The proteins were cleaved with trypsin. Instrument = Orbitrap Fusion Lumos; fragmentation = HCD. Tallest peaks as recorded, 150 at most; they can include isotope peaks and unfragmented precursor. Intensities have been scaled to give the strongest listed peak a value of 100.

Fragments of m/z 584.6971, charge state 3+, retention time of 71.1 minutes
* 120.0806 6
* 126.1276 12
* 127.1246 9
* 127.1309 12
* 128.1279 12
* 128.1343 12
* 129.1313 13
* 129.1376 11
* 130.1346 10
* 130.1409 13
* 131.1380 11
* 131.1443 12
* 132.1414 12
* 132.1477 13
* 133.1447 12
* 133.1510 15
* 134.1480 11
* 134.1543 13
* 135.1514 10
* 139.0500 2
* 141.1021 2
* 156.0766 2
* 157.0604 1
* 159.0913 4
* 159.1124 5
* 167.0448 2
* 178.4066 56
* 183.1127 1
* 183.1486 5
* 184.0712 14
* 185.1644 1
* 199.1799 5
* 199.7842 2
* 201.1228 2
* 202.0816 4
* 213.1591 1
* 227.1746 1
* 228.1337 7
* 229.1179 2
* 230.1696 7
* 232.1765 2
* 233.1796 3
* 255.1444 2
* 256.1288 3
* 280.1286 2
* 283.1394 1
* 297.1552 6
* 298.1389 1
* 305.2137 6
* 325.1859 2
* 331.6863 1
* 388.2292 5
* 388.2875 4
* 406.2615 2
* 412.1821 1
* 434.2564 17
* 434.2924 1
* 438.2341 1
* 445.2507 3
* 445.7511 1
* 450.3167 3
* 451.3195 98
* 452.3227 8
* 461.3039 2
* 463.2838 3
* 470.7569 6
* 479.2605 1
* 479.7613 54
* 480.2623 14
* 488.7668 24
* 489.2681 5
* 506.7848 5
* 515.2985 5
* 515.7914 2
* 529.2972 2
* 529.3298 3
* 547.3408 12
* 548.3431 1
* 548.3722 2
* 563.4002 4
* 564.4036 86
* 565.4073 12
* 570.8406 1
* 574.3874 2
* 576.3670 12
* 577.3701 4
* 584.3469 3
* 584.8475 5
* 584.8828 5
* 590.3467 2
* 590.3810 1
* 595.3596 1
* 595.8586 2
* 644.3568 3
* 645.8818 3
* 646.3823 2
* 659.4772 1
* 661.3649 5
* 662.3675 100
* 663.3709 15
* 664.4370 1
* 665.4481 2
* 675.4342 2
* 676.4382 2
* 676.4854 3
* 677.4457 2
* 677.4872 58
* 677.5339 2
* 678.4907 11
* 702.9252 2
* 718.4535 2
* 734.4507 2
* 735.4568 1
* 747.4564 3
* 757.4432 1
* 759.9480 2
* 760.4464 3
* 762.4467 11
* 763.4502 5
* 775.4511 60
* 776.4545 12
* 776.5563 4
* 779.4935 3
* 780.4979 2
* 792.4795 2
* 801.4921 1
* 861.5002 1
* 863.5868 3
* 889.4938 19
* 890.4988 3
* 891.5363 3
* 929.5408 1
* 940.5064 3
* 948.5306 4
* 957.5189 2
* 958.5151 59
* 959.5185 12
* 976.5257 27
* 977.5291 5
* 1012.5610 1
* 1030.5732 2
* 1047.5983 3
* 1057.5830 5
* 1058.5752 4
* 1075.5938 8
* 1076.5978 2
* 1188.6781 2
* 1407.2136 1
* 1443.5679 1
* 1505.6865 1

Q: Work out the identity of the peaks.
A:
451.32 y(1)
564.40 y(2)
677.49 y(3)
776.56 y(4)
863.59 y(5)
434.26 b(1)
547.34 b(2)
662.37 b(3)
775.45 b(4)
889.49 b(5)
976.53 b(6)
1075.59 b(7)
1188.68 b(8)
434.29 y(1)-NH3
659.48 y(3)-H2O
529.33 b(2)-H2O
644.36 b(3)-H2O
757.44 b(4)-H2O
958.52 b(6)-H2O
1057.58 b(7)-H2O
406.26 a(1)
747.46 a(4)
861.50 a(5)
948.53 a(6)
1047.60 a(7)
184.07 int NS-H2O
185.16 int VL-CO
199.18 int LL-CO
201.12 int LD-CO
202.08 int NS
213.16 int VL
227.17 int LL
228.13 int LN
229.12 int LD
305.21 intact tag
126.13 reporter ion
127.12 reporter ion
127.13 reporter ion
128.13 reporter ion
128.13 reporter ion
129.13 reporter ion
129.14 reporter ion
130.13 reporter ion
130.14 reporter ion
131.14 reporter ion
131.14 reporter ion
132.14 reporter ion
132.15 reporter ion
133.14 reporter ion
133.15 reporter ion
134.15 reporter ion
134.15 reporter ion
135.15 reporter ion
452.32 y(1) isotope
548.34 b(2) isotope
565.41 y(2) isotope
663.37 b(3) isotope
678.49 y(3) isotope
776.45 b(4) isotope
890.50 b(5) isotope
959.52 b(6)-H2O isotope
977.53 b(6) isotope
1076.60 b(7) isotope

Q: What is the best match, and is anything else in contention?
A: [TMTpro]-ELDLNSVLLK[TMTpro] - 0.99

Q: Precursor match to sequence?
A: Expected m/z 584.6969; deviation +0.3 ppm.

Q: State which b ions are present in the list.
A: b1, b2, b3, b4, b5, b6, b7 and b8.

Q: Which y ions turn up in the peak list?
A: y1, y2, y3, y4 and y5.

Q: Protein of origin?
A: Ribonuclease T2 (RNASET2, O00584), residues 144 to 153.